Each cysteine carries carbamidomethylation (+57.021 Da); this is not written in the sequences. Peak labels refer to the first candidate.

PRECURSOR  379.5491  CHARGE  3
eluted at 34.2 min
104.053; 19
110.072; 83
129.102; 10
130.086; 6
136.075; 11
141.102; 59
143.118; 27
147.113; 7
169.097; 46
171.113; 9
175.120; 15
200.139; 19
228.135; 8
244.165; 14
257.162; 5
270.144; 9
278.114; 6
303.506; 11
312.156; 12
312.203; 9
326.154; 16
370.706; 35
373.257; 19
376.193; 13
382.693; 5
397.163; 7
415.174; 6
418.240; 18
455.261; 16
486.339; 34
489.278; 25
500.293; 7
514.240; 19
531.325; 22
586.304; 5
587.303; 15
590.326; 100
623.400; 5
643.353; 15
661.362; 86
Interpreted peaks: 175.120 y1 +R | 373.257 y3 +VV | 486.339 y4 +L | 623.400 y5 +H | 312.203 y5^2 | 500.293 y8^2 +YNV | 415.174 b3 +HYN | 514.240 b4 +V | 326.154 b5^2 +H | 382.693 b6^2 +L | 257.162 y2-17 | 397.163 b3-18 | 110.072 imm(H) | 136.075 imm(Y)
What it could be: {"HYNVHLVVR": "confident, 99%"}
Modifications: none
Formula: C52H81N17O12
Monoisotopic mass: 1135.6251 Da
Cleavages seen: 6 of 8
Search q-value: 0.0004
Stretches of unproven order: Y2-N3

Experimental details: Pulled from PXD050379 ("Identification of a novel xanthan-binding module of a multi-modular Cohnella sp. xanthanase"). Biological source: Cohnella sp. Sample details: strain: 56 VKM B-36720; genome: JAZDQE000000000; material: culture supernatant (secretome); extract: in-gel tryptic digest. The digesting enzyme was trypsin. The fragmentation method was HCD, and the measurements were made on Q Exactive HF.